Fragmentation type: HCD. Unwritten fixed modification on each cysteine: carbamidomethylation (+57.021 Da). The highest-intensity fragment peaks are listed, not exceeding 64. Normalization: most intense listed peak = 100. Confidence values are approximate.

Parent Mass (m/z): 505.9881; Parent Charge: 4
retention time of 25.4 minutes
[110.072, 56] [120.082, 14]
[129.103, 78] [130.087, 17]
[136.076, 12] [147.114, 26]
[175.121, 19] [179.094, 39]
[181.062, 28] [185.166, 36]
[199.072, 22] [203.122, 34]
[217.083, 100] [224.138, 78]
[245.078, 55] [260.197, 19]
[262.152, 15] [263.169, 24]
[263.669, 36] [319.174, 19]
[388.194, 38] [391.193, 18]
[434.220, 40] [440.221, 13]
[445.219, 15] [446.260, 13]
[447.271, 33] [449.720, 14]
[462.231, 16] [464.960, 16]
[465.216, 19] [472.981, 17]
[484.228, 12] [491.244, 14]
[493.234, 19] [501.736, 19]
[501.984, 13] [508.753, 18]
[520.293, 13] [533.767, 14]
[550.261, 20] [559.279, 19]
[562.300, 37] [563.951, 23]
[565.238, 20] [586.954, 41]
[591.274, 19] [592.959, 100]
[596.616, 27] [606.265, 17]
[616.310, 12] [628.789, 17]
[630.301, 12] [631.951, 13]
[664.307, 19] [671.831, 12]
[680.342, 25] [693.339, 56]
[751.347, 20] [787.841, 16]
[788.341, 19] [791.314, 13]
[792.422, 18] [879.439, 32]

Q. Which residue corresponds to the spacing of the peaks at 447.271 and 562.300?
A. The interval measures 115.029 and matches aspartate (D), residue mass 115.027.

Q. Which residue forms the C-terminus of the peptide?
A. K, lysine.

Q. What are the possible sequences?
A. DESSDKEITHSVMDSGRK
Estimated probability: 0.99

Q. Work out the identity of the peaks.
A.
110.07 immonium H
129.10 y1-H2O
130.09 y1-NH3
147.11 y1
217.08 a2
224.14 y4(2+)
245.08 b2
388.19 y7-NH3(2+)
440.22 y8(2+)
447.27 y4
501.74 p-NH3(4+)
501.98 p-NH3(4+) M+1
508.75 y9(2+)
559.28 y10(2+)
562.30 y5
563.95 y15(3+)
592.96 y16(3+)
606.27 b11-H2O(2+)
671.83 y12-NH3(2+)
680.34 y12(2+)
693.34 y6
787.84 b14(2+)
788.34 b14(2+) M+1
791.31 b7
879.44 y8

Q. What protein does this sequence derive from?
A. Protein DDI1 homolog 1 (DDI1, Q8WTU0), residues 377 to 394.

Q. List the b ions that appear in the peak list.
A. b2, b7 and b14.